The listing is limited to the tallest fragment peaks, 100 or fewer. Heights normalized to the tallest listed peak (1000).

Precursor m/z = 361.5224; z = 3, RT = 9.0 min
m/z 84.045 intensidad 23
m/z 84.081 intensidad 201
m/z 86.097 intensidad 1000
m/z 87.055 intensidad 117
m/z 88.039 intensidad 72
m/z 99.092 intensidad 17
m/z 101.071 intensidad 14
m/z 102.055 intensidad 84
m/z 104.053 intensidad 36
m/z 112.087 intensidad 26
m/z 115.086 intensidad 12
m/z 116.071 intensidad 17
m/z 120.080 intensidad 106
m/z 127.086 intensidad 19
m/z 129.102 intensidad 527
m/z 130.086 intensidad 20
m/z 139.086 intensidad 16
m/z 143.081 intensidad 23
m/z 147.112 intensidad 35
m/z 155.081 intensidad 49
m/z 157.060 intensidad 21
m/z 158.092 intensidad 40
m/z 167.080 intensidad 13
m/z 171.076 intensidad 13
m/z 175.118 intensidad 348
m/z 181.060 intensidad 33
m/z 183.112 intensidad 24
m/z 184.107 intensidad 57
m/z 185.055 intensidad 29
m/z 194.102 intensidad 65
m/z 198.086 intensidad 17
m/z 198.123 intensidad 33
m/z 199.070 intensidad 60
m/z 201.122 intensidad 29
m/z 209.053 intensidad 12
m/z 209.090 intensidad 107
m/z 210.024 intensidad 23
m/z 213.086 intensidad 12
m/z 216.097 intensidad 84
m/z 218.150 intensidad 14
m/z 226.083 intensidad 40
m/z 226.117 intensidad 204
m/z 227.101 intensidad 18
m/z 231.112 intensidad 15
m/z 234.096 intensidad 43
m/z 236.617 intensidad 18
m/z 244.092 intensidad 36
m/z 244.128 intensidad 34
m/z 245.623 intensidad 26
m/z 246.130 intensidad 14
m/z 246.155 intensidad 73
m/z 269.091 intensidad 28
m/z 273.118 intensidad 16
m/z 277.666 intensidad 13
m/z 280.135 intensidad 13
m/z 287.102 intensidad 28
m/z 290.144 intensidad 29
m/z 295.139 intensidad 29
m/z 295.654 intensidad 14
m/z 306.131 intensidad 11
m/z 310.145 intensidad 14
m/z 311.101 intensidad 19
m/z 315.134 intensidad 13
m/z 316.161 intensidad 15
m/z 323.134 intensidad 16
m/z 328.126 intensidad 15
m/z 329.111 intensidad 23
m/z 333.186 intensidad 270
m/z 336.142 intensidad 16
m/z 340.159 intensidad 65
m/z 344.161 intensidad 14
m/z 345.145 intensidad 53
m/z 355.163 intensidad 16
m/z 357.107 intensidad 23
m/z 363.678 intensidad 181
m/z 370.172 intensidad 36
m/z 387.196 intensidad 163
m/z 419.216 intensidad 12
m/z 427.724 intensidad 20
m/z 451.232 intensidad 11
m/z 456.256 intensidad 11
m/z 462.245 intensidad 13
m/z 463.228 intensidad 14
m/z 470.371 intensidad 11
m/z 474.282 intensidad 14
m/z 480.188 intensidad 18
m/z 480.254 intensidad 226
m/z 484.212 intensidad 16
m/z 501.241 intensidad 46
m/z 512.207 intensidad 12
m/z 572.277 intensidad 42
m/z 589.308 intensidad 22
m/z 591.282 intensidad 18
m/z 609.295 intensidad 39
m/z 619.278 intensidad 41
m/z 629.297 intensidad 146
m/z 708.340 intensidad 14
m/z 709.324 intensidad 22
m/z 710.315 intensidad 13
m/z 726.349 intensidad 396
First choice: IDKPGANPDR
Confidence: very strong
Molecular formula: C45H75N15O16
Theoretical neutral mass: 1081.5516 Da
Precursor mass error: -5.8 ppm
Cleavages seen: 8 of 9
Labelled peaks:
* 175.118 = y1 +R
* 290.144 = y2 +D
* 387.196 = y3 +P
* 194.102 = y3 2+
* 501.241 = y4 +N
* 572.277 = y5 +A
* 629.297 = y6 +G
* 726.349 = y7 +P
* 363.678 = y7 2+
* 427.724 = y8 2+ +K
* 158.092 = y1-NH3
* 273.118 = y2-NH3
* 370.172 = y3-NH3
* 484.212 = y4-NH3
* 708.340 = y7-H2O
* 709.324 = y7-NH3
* 355.163 = y7-NH3 2+
* 419.216 = y8-NH3 2+
* 201.122 = a2
* 127.086 = internal-PG-CO
* 155.081 = internal-PG
* 213.086 = internal-PD
* 226.117 = internal-PGA
* 244.128 = internal-DK
* 340.159 = internal-PGAN
* 84.081 = K-NH3 immonium
* 86.097 = L/I immonium
* 87.055 = N immonium
* 88.039 = D immonium
* 112.087 = R-NH3 immonium

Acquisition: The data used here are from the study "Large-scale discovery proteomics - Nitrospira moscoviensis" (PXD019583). The sample derives from Nitrospira moscoviensis. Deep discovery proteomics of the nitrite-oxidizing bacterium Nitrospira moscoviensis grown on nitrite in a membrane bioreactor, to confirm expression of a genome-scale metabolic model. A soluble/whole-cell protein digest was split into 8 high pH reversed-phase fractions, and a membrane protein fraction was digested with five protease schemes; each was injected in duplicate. Experimental condition: run type: fraction series; strain: M-1; genome: NZ_CP011801.1; material: cells; medium: NOB mineral salts medium with nitrite; setting: membrane bioreactor, steady state; extract: soluble protein fraction, high pH reversed-phase fractionated; fraction: high pH fraction 1. The protease used was trypsin. MS instrument: Q Exactive.